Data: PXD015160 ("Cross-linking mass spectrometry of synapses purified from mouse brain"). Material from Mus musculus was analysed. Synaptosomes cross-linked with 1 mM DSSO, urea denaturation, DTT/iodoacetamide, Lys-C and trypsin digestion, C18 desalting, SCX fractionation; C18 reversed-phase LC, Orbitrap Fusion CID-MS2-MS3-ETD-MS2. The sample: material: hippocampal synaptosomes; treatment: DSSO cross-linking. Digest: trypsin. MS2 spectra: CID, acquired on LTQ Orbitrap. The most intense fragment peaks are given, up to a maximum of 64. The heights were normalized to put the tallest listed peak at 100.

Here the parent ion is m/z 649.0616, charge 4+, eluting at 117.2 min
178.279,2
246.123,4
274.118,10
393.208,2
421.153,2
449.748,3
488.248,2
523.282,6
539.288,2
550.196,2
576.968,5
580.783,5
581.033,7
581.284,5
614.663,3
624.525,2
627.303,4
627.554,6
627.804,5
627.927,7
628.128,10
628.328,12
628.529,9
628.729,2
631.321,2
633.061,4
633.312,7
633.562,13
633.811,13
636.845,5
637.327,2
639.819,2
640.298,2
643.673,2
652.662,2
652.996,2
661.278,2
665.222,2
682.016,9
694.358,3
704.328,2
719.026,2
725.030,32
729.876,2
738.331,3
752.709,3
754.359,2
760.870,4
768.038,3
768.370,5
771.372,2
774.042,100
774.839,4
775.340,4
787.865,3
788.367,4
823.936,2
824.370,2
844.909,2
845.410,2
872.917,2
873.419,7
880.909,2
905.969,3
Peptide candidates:
* SWM(ox)EDSLNRADNIFPFPERPR (near certain)
Modifications: oxidation on M3; Elemental formula: C114H169N33O35S; Precursor mass error: -0.3 ppm; Matched intensity: 73%; Bond coverage: 12 of 20; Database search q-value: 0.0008; Source protein: Cytoplasmic polyadenylation element-binding protein 4 (Cpeb4, Q7TN98); Organism: Mus musculus; Measured neutral mass: 2592.217 Da; Stretches of unproven order: N8-R9, N12-I13, P15-R21
Interpreted peaks:
449.748 → y7++
523.282 → y8++
636.845 → y10++
694.358 → y11++
729.876 → y12++
576.968 → y14+++
614.663 → y15+++
643.673 → y16+++
682.016 → y17+++
725.030 → y18+++
774.042 → y19+++
580.783 → y19++++
627.303 → y20++++
274.118 → b2
421.153 → b3
550.196 → b4
665.222 → b5
661.278 → b11++
774.839 → b13++
628.328 → y10-NH3++
246.123 → a2
633.061 → precursor-CH4SO++++
581.033 → y19++++ 13C
581.284 → y19++++ 13C2
627.554 → y20++++ 13C
627.804 → y20++++ 13C2
633.312 → precursor-CH4SO++++ 13C
633.562 → precursor-CH4SO++++ 13C2
633.811 → precursor-CH4SO++++ 13C3
775.340 → b13++ 13C